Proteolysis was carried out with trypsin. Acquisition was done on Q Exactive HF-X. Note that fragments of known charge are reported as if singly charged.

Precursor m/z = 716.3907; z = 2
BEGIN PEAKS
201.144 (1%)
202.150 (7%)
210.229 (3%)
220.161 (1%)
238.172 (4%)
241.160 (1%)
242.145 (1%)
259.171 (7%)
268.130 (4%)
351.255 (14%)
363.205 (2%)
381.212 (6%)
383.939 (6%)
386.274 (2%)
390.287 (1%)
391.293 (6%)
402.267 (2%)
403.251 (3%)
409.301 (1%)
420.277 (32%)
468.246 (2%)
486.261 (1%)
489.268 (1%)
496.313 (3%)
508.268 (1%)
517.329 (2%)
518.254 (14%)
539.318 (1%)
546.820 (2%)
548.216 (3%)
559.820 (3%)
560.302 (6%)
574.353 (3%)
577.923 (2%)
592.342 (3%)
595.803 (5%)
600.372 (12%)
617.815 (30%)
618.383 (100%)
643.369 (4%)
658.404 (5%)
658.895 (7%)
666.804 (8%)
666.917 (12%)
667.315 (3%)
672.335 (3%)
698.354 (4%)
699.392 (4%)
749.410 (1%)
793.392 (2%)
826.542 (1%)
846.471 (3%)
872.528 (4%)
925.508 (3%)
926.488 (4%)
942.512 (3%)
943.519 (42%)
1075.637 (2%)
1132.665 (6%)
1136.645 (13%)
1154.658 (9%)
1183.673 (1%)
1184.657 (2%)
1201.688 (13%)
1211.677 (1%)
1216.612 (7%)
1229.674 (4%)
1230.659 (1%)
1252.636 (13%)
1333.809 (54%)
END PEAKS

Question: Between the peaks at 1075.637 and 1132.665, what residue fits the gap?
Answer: The interval measures 57.028 and matches glycine (G), residue mass 57.021.

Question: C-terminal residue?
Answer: Residue: lysine (K).

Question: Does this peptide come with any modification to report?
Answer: Yes; a SILAC label on K1, phosphorylation on S2, a SILAC label on K4 and a SILAC label on K12.

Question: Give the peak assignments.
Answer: y4 at 508.27, y6 +LQ at 749.41, y7 +P at 846.47, y8 +P at 943.52, y9 +K(+4) at 1075.64, y10 +G at 1132.67, b4 at 489.27, y8-H2O at 925.51, y8-NH3 at 926.49, y11-H3PO4 at 1201.69, b2-H3PO4 at 202.15, b3-H3PO4 at 259.17, b4-H3PO4 at 391.29, b8-H3PO4 at 826.54, b11-H3PO4 at 1183.67, b11-H3PO4^2+ at 592.34, b11-H3PO4 M+1 at 1184.66

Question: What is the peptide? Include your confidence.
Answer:
1. K(+4)S(ph)GK(+4)PPLQNNEK(+4) - confident, 99%

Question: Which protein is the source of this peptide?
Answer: ATP-binding cassette sub-family D member 3 (ABCD3, P28288), residues 39 to 50.

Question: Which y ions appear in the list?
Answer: y4, y6, y7, y8, y9 and y10.